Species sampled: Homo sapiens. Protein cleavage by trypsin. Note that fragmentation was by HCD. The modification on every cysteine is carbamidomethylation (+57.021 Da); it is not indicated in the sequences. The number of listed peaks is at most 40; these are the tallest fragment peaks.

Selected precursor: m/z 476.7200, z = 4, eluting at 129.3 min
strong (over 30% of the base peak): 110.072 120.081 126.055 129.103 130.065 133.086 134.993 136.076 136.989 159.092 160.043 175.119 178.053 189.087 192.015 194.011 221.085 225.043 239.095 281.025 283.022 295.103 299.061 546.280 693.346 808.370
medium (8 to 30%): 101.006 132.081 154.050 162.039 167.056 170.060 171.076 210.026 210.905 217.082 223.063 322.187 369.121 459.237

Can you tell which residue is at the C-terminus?
Arginine, symbol R.

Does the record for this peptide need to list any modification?
No modification to report.

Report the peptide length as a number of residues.
Residues: 14.

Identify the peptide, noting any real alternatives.
SEWCKYELDFSHFR
Chance of being right: 90%

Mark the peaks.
{"175.119": "y1", "322.187": "y2", "459.237": "y3", "546.280": "y4", "693.346": "y5", "808.370": "y6", "217.082": "b2", "189.087": "a2", "110.072": "imm(H)", "120.081": "imm(F)", "136.076": "imm(Y)", "159.092": "imm(W)"}

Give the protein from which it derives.
Toll-like receptor 2 (TLR2, O60603), residues 710 to 723.

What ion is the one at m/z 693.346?
Ion: y5. m/z: 693.346. Corresponds to the last 5 residues (FSHFR), charge 1+.

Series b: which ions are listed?
b2.

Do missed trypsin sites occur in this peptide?
missed=1; after K5.